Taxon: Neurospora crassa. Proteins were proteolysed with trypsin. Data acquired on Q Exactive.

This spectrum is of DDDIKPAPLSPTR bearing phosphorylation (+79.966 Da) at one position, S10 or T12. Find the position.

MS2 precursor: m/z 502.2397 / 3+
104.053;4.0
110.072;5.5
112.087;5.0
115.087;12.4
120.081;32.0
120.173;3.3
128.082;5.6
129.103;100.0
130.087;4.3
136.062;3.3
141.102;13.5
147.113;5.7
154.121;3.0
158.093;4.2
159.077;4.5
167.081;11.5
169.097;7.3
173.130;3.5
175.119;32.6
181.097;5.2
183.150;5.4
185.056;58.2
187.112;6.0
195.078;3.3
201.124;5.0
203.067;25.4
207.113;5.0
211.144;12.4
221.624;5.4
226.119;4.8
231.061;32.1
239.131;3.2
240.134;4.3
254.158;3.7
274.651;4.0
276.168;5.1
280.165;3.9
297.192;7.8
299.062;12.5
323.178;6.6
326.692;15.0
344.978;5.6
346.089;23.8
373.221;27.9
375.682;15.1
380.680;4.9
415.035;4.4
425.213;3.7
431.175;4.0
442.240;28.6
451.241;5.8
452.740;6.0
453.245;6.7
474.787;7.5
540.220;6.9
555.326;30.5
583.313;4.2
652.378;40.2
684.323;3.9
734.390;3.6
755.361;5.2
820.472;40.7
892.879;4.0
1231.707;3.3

The modification resides on S10; written in full, DDDIKPAPLS(+79.97)PTR. With the modification on S10 there is a fit to y3^2 at 187.112, y2 at 276.168 and y3 at 373.221; with it on T12 there is not.

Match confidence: 99%
What each peak is:
mz,ion
175.119,y1
276.168,y2
373.221,y3
187.112,y3^2
540.220,y4
375.682,y6^2
231.061,b2
346.089,b3
684.323,b6
755.361,b7
158.093,y1-NH3
442.240,y4-H3PO4
221.624,y4-H3PO4^2
555.326,y5-H3PO4
652.378,y6-H3PO4
326.692,y6-H3PO4^2
820.472,y8-H3PO4
474.787,y9-H3PO4^2
203.067,a2
141.102,int PA-CO
169.097,int PA
183.150,int PL-CO
211.144,int PL
297.192,int KPA
112.087,imm. R-NH3